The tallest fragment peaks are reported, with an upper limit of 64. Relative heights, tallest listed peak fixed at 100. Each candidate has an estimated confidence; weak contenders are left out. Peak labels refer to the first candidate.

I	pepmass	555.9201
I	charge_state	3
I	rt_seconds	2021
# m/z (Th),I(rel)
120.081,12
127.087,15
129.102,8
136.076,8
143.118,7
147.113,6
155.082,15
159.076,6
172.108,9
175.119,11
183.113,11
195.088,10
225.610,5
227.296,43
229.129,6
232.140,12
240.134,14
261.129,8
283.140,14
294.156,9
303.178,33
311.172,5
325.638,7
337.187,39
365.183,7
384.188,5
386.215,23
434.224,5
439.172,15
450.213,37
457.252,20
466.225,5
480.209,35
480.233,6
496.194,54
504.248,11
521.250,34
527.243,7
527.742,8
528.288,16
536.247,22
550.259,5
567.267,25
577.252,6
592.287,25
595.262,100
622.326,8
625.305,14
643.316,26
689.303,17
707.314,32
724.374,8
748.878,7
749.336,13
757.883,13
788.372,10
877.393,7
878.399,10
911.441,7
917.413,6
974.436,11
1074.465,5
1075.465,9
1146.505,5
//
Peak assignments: 175.119 y1+ | 232.140 y2+ | 303.178 y3+ | 450.213 y4+ | 225.610 y4++ | 521.250 y5+ | 261.129 y5++ | 592.287 y6+ | 707.314 y7+ | 917.413 y9+ | 974.436 y10+ | 536.247 y11++ | 439.172 b3+ | 496.194 b4+ | 595.262 b5+ | 749.336 b7+ | 1074.465 b10+ | 386.215 y4-CH4SO+ | 457.252 y5-CH4SO+ | 229.129 y5-CH4SO++ | 528.288 y6-CH4SO+ | 643.316 y7-CH4SO+ | 689.303 y7-H2O+ | 788.372 y8-H2O+ | 504.248 y11-CH4SO++ | 527.243 y11-H2O++ | 577.252 b5-H2O+ | 567.267 a5+ | 127.087 int(PG-CO) | 155.082 int(PG) | 195.088 int(HG) | 294.156 int(HGV) | 311.172 int(GVPG) | 365.183 int(VPGQ[-17.0265]) | 480.209 int(PGQ[-17.0265]VD) | 480.233 int(WHGV) | 527.742 y11-H2O++ 13C
Likeliest peptide: DWHGVPGQ[-17.0265]VDAAM[+15.9949]AGR (65%); else other (35%)
Neutral mass: 1664.738 Da

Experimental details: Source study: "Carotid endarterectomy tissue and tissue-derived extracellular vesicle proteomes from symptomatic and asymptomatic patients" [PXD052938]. This sample is of Homo sapiens origin. Enzyme used for proteolysis: trypsin. Which instrument and fragmentation? Orbitrap Exploris 480 and HCD.